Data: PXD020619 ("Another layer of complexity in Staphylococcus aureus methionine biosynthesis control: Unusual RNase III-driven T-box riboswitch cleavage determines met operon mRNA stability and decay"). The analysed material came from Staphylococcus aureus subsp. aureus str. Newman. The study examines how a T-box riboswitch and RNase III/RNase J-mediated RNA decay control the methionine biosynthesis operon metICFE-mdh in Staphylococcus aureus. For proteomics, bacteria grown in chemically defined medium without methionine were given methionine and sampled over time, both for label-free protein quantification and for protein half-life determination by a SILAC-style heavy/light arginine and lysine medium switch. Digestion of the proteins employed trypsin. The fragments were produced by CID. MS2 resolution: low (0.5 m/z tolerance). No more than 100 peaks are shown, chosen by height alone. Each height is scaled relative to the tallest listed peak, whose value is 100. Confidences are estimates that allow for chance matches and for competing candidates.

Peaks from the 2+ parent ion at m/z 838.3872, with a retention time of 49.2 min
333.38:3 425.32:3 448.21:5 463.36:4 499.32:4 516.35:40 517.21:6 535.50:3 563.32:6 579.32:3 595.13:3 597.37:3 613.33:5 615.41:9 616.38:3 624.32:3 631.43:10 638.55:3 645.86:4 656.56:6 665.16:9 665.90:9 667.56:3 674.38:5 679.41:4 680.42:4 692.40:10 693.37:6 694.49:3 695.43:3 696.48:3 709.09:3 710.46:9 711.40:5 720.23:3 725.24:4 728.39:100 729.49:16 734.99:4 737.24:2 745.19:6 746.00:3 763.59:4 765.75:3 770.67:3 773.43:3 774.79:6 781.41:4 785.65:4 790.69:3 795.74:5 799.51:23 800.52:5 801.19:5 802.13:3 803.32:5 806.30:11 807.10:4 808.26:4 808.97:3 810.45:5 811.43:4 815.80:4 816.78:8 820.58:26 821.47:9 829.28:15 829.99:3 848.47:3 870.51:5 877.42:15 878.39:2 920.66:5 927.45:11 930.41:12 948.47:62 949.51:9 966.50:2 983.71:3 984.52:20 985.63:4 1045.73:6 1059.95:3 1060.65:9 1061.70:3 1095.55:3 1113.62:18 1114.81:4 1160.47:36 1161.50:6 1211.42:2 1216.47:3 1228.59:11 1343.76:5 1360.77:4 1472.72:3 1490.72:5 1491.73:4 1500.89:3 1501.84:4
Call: GKFDDEGGAAPN(deam)NNLR, probability 90%; or GKFDDEGGAAPNNN(deam)LR, probability 5%
PTMs: deamidation on N12
Calculated monoisotopic mass: 1674.7598 Da
Error: +0.0 ppm
Matched intensity: 66%
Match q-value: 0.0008
Measured neutral mass: 1674.760 Da
Fragment matches for the leading candidate: 333.38 b3, 448.21 b4, 499.32 y4-NH3, 516.35 y4, 517.21 y4 13C, 563.32 b5, 613.33 y5-H2O, 631.43 y5, 674.38 b6-H2O, 692.40 b6, 693.37 b6 13C, 710.46 y6-H2O, 728.39 y6, 729.49 y6 13C, 781.41 y7-H2O, 799.51 y7, 800.52 y7 13C, 806.30 b8, 807.10 b8 13C, 829.28 prec-H2O++, 870.51 y8, 877.42 b9, 878.39 b9 13C, 927.45 y9, 930.41 b10-H2O, 948.47 b10, 949.51 b10 13C, 966.50 y10-H2O, 984.52 y10, 985.63 y10 13C, 1095.55 y11-H2O, 1113.62 y11, 1114.81 y11 13C, 1160.47 b12, 1161.50 b12 13C, 1228.59 y12, 1472.72 y14-H2O, 1490.72 y14, 1491.73 y14 13C, 1501.84 b15